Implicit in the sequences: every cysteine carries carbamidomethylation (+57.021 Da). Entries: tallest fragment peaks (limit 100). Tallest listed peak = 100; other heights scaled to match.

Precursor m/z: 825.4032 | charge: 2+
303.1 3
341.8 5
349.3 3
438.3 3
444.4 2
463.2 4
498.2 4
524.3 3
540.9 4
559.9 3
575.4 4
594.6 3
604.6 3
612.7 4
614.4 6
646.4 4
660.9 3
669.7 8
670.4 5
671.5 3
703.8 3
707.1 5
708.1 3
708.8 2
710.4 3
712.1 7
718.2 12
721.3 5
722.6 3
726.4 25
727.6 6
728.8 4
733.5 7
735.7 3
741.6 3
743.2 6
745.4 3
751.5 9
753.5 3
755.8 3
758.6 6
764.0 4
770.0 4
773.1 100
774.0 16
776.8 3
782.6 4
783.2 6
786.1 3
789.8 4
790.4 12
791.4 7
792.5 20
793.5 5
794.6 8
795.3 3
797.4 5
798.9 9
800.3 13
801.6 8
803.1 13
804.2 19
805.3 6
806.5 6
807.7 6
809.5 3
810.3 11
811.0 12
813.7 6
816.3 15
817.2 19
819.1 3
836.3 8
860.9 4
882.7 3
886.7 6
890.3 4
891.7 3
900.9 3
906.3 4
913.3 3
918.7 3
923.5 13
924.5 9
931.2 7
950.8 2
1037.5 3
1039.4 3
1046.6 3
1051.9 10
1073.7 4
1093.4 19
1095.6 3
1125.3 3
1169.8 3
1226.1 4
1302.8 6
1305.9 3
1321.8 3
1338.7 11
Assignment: VVINMGLGDCKDNSK [0.99]
Share of listed intensity explained: 18%
Cleavages seen: 8 of 14
Measured neutral mass: 1648.792 Da
Order not shown by the fragments: N4-M5, G8-D9, C10-K11, N13-K15
Fragment matches:
463.2 y4
614.4 b6
710.4 b7-NH3
726.4 y13^2
733.5 y6-H2O
751.5 y6
816.3 p-H2O^2
923.5 y8
924.5 y8 isotope
1093.4 y10
1302.8 b12
1338.7 y12

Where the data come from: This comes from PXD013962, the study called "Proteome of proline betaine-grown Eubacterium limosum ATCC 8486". The sample is from Eubacterium limosum. Experimental condition: strain: ATCC 8486; material: cells; medium: defined medium with 50 mM proline betaine; treatment: growth substrate proline betaine. The proteins were cleaved with trypsin. Analysis was carried out on Orbitrap Fusion. Fragment tolerance: 0.5 m/z.